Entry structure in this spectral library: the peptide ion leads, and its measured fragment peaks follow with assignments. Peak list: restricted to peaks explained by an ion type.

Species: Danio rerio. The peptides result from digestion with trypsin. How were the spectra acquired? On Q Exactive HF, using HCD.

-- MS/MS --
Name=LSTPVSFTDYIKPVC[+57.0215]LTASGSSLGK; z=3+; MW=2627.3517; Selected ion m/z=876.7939
| mz | abundance | assignment |
| --- | --- | --- |
| 120.081 | 132 | Imm-F |
| 129.103 | 501 | y1-H2O |
| 136.076 | 139 | Imm-Y |
| 147.113 | 97 | y1 |
| 169.134 | 481 | internal PV-CO |
| 173.092 | 146 | internal TA |
| 173.128 | 129 | a2 |
| 183.113 | 224 | b2-H2O |
| 197.129 | 412 | internal PV |
| 201.124 | 271 | b2 |
| 204.134 | 206 | y2 |
| 284.161 | 619 | b3-H2O |
| 548.306 | 103 | y6 |
| 635.341 | 215 | y7 |
| 638.832 | 219 | y13 2+ |
| 647.306 | 111 | internal PVSFTD |
| 702.886 | 256 | y14 2+ |
| 706.370 | 229 | y8 |
| 776.402 | 367 | y22 3+ |
| 807.423 | 250 | y9 |
| 810.083 | 116 | y23 3+ |
| 840.954 | 111 | y16 2+ |
| 898.461 | 168 | y17 2+ |
| 920.513 | 128 | y10 |
| 948.984 | 286 | y18 2+ |
| 949.493 | 370 | y18 2+ isotope |
| 1022.538 | 285 | y19 2+ |
| 1066.045 | 922 | y20 2+ |
| 1080.533 | 249 | y11 |
| 1115.573 | 284 | y21 2+ |
| 1164.109 | 873 | y22 2+ |
| 1258.140 | 164 | y24 2+ |
| 1276.660 | 999 | y13 |
| 1404.744 | 222 | y14 |
Confidence: 99%